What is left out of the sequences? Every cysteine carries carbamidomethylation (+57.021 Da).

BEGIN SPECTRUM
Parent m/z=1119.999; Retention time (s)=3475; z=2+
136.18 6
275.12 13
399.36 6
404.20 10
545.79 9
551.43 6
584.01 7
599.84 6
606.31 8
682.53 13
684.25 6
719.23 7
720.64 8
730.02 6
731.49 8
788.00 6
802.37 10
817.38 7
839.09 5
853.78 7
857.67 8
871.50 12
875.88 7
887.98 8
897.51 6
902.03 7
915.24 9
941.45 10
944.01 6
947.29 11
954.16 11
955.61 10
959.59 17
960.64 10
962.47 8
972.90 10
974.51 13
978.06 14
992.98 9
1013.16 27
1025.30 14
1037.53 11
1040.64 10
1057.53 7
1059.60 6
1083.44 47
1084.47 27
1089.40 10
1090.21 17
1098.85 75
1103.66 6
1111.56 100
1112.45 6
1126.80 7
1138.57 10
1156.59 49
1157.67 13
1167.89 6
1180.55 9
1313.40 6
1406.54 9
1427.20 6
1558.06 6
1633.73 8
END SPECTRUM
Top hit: (carb)-FYRGDTGNEPPENLSDEAGK (likely)
Peaks accounted for: {"imm. Y": 136.18, "y3": 275.12, "y4": 404.20, "y6": 606.31, "b5": 682.53, "y7": 719.23, "b14++": 817.38, "b8": 954.16, "y9": 962.47, "y19++": 1025.30, "y10": 1059.60, "b9": 1083.44, "b9 iso1": 1084.47, "y11-H2O": 1138.57, "y11": 1156.59, "y11 iso1": 1157.67, "b10": 1180.55, "b12": 1406.54, "b14": 1633.73}

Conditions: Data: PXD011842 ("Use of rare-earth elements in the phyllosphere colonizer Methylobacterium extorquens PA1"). Organism of origin: Methylorubrum extorquens PA1. Sample details: strain: PA1; material: bacterial cells. Cleavage enzyme: trypsin. Instrument and fragmentation method: Orbitrap Fusion, HCD. Expect fragment mass errors of up to 0.5 m/z.